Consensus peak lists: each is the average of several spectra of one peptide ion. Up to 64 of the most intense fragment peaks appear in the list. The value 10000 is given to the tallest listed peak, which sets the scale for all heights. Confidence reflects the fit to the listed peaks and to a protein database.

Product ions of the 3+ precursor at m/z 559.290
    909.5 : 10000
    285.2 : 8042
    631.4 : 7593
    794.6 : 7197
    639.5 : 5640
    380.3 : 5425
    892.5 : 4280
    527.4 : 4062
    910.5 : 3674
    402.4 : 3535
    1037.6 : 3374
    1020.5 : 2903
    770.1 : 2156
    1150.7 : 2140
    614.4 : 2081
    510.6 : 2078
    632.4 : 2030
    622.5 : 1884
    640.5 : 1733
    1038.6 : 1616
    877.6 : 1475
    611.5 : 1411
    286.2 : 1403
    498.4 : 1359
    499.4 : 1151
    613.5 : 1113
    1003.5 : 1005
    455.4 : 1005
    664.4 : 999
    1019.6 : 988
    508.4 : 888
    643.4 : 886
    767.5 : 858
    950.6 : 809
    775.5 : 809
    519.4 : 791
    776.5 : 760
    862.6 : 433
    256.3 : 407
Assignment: HFLQLQDYNDRVK (confidence 99%)
Elemental formula: C75H114N22O22
Bonds covered: 8 of 12
Order not shown by the fragments: L3-Q4, N9-D10, R11-K13
Fragment assignments:
402.4	y3 +RVK
631.4	y5 +ND
794.6	y6 +Y
909.5	y7 +D
455.4	y7(2+)
1037.6	y8 +Q
519.4	y8(2+)
1150.7	y9 +L
770.1	y12(2+) +FLQ
285.2	b2 +HF
639.5	b5 +LQL
767.5	b6 +Q
613.5	y5-H2O
614.4	y5-NH3
1019.6	y8-H2O
1020.5	y8-NH3
380.3	b3-H2O
508.4	b4-H2O
498.4	a4
611.5	a5
632.4	y5 isotope
640.5	b5 isotope
910.5	y7 isotope
1038.6	y8 isotope

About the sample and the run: Species sampled: Zea mays. Which fragmentation method? HCD. Expect fragment mass errors of up to 0.5 m/z.